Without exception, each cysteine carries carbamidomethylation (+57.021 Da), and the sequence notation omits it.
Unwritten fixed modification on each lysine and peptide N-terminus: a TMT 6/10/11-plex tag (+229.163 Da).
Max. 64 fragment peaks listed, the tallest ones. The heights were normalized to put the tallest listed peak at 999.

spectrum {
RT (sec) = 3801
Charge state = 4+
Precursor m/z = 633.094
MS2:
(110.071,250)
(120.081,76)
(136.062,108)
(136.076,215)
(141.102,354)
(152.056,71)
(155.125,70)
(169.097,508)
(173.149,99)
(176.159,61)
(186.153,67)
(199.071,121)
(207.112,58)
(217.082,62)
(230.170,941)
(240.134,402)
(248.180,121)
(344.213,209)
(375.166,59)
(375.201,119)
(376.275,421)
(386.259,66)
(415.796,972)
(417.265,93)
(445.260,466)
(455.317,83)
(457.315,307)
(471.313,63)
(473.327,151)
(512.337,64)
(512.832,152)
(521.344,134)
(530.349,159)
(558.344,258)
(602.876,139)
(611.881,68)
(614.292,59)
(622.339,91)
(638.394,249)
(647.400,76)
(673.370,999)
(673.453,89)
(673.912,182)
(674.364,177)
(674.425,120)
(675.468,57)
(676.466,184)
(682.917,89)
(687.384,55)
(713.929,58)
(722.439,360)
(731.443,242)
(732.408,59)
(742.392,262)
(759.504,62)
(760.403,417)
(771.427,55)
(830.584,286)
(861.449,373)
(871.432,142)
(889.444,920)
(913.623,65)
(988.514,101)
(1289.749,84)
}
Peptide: NTLDSEVPAAYQT[Phospho]PKK
Estimated probability: 0.99
Modifications: phosphorylation on T13; Elemental formula: C101[13C]12H185N23[15N]3O36P; Monoisotopic mass: 2528.3496 Da; Measured neutral mass: 2528.347 Da; Order taken from the database: P8-A9, A10-T13, P14-K15
Interpreted peaks:
m/z 673.37: b4
m/z 415.80: y3++
m/z 230.17: cleaved tag
m/z 889.44: b6
m/z 169.10: PA internal
m/z 445.26: b2
m/z 376.28: y1
m/z 760.40: b5
m/z 240.13: PAA internal
m/z 861.45: a6
m/z 722.44: y9-H3PO4++
m/z 141.10: PA-CO internal
m/z 457.32: y4-H3PO4++
m/z 830.58: y3
m/z 742.39: b5-H2O
m/z 558.34: b3
m/z 638.39: y7-H3PO4++
m/z 136.08: immonium Y
m/z 344.21: b1
m/z 673.91: y8-H3PO4++
m/z 530.35: a3
m/z 871.43: b6-H2O
m/z 602.88: y6-H3PO4++
m/z 521.34: y5-H3PO4++
m/z 199.07: SE-H2O internal
m/z 988.51: b7
m/z 417.27: a2
m/z 455.32: PK internal
m/z 913.62: y4-H3PO4
m/z 217.08: SE internal
m/z 732.41: a5
m/z 771.43: y9++
m/z 687.38: y7++

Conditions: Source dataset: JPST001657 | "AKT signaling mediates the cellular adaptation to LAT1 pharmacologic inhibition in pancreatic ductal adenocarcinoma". Sample origin: Homo sapiens. Digestion was done with trypsin. Mass spectrometer: Q Exactive.